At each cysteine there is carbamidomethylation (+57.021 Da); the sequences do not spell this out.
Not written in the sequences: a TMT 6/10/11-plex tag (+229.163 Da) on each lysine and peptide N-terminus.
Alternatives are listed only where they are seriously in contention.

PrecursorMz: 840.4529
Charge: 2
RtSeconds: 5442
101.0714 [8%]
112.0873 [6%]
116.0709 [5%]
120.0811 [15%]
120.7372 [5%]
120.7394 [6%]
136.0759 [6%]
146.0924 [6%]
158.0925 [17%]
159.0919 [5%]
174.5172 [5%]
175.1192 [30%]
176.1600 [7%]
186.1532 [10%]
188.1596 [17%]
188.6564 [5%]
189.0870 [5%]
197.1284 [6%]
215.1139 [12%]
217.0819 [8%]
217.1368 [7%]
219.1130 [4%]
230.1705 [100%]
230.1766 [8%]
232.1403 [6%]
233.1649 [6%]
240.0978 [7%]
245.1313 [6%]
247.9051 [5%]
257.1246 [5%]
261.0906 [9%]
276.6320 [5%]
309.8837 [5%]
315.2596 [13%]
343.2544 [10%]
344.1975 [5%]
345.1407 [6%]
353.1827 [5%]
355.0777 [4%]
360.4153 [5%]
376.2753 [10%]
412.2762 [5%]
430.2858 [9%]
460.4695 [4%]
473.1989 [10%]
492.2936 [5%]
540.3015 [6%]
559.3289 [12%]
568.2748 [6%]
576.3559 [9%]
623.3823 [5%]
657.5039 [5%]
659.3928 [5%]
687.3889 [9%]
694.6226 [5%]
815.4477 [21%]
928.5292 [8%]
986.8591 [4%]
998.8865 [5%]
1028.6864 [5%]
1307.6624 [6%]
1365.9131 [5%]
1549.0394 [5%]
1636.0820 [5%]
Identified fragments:
y(1) +R 175.1192
y(2) +G 232.1403
y(4) +IF 492.2936
b(1) +I 343.2544
b(2) +S 430.2858
b(3) +E 559.3289
b(4) +Q 687.3889
b(5) +Q 815.4477
b(6) +L 928.5292
y(1)-NH3 158.0925
y(2)-NH3 215.1139
b(2)-H2O 412.2762
a(1) 315.2596
a(4) 659.3928
int. SEQ 345.1407
int. SEQQ 473.1989
imm Q 101.0714
imm R-NH3 112.0873
imm F 120.0811
tag ion 230.1705
Call: ISEQQLMEIFGR
Reliability: very high
Explained intensity: 54%
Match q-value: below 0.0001
Measured neutral mass: 1678.891 Da

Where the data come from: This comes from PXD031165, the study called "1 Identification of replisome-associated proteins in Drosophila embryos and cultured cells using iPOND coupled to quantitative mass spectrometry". Species sampled: Drosophila melanogaster. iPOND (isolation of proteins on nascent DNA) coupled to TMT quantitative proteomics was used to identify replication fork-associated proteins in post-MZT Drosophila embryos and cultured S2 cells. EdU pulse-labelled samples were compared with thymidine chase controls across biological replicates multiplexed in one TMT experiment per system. Sample details: material: whole embryos; time: 3-5 h after egg laying (post-MZT); extract: iPOND streptavidin pull-down of EdU-labelled nascent chromatin; multiplexed conditions: EdU pulse and thymidine chase replicates. Proteins were digested with trypsin. The method of fragmentation was HCD.